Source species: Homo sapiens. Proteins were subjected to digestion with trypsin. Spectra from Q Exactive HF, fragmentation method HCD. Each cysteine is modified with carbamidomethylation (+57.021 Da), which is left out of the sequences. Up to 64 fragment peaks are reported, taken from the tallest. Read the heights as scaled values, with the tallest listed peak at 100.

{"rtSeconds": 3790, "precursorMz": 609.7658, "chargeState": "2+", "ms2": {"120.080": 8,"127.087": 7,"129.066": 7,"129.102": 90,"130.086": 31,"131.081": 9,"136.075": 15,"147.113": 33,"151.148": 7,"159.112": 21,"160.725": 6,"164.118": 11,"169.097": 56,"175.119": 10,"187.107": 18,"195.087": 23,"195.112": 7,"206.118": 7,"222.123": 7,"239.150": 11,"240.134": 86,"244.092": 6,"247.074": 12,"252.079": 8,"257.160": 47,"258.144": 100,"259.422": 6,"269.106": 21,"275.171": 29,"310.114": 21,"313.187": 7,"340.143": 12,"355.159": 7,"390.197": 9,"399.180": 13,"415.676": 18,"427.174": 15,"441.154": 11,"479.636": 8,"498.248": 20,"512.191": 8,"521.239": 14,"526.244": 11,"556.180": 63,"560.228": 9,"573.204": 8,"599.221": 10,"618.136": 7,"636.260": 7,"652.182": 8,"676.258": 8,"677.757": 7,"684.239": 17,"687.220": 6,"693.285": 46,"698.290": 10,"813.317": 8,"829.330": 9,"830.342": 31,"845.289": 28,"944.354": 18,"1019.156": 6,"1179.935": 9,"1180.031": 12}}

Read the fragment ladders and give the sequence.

Neutral mass 1217.517 Da (precursor m/z 609.7658, 2+).

y series from the C-terminal end, starting value H2O + H+ (19.018):
y1 147.113: +128.095 = K
y2 275.171: +128.058 = Q
y3 390.197: +115.026 = D
y4 521.239: +131.042 = M
y5 636.260: +115.021 = D
y6 693.285: +57.025 = G
y7 830.342: +137.057 = H
From: last y ion; to: whole peptide (MH+); difference: 388.18 = unidentified residues

b series, reading in from the N-terminus, initial value a proton (1.007):
b2 187.107: +186.100 = a gap that may be S + V (this step gives no order)
b3 258.144: +71.037 = A
b5 526.244: +268.100 = a gap that may be H + M (this step gives no order)
b7 698.290: +172.046 = a gap that may be D + G (this step gives no order)
b8 829.330: +131.040 = M
b9 944.354: +115.024 = D
From the last b ion to the whole peptide (MH+ - H2O): 256.16 = a gap that may be K + Q (this step gives no order)

The complement of y 830.342 lies 131.05 from b 258.144: M

From these steps alone: (186.100 Da)AMHGDMDQK.

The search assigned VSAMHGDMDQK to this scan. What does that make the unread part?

- VS: calculated 186.100, observed 186.100
The peptide's calculated mass is 1217.517 Da.

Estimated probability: 99%
What each peak is: 129.102: y(1)-H2O | 130.086: y(1)-NH3 | 147.113: y(1) | 159.112: a(2) | 169.097: b(2)-H2O | 187.107: b(2) | 195.087: internal HG | 240.134: b(3)-H2O | 244.092: internal DQ | 247.074: internal DM | 257.160: y(2)-H2O | 258.144: b(3) | 269.106: internal MH | 275.171: y(2) | 310.114: internal HGD | 340.143: internal AMH | 390.197: y(3) | 415.676: y(7)++ | 427.174: internal SAMH | 441.154: internal MHGD | 498.248: a(5) | 521.239: y(4) | 526.244: b(5) | 560.228: y(10)++ | 636.260: y(5) | 676.258: y(6)-NH3 | 693.285: y(6) | 698.290: b(7) | 813.317: y(7)-NH3 | 829.330: b(8) | 830.342: y(7) | 944.354: b(9)